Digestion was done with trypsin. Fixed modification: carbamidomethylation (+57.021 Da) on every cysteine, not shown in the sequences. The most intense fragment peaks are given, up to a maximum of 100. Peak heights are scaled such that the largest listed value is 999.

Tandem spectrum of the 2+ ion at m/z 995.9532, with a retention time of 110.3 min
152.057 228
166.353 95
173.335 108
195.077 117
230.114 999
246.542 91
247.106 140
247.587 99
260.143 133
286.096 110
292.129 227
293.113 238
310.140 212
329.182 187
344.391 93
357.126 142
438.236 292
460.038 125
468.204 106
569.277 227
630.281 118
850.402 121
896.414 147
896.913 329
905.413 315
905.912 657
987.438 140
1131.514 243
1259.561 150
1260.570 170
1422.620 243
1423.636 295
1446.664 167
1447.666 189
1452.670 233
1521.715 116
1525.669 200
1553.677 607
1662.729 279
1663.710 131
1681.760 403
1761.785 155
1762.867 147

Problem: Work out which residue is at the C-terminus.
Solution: Y, that is, tyrosine.

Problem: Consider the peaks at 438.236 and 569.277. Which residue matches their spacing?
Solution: The separation is 131.041, consistent with methionine (M) at residue mass 131.040.

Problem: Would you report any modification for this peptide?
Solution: No, there is none to report.

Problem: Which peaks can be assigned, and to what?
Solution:
m/z 310.140: y2 +QY
m/z 438.236: y3 +K
m/z 569.277: y4 +M
m/z 1260.570: y9
m/z 1446.664: y10 +W
m/z 1662.729: y12 +SE
m/z 1761.785: y13 +V
m/z 230.114: b2 +TQ
m/z 329.182: b3 +V
m/z 1131.514: b9
m/z 1259.561: b10 +Q
m/z 630.281: b10^2
m/z 1422.620: b11 +Y
m/z 1553.677: b12 +M
m/z 1681.760: b13 +K
m/z 905.413: b14^2 +Q
m/z 292.129: y2-H2O
m/z 293.113: y2-NH3
m/z 896.414: b14-H2O^2
m/z 896.913: b14-NH3^2
m/z 1525.669: a12
m/z 987.438: precursor-NH3^2
m/z 260.143: MK internal
m/z 905.912: b14^2 M+1
m/z 1423.636: b11 M+1
m/z 1447.666: y10 M+1

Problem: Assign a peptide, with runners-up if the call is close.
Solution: TQVSEWERDQYMKQY (confidence 0.99)

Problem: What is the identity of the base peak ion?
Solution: m/z 230.114 is due to b2, that is, the first 2 residues (TQ), charge 1+.

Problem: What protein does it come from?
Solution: Glutamine synthetase (glnA, P0A040), residues 432 to 446; the same sequence is also encoded elsewhere (other genes: 3).

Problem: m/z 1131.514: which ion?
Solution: Peak m/z 1131.514 -> b9: the first 9 residues (TQVSEWERD), charge 1+.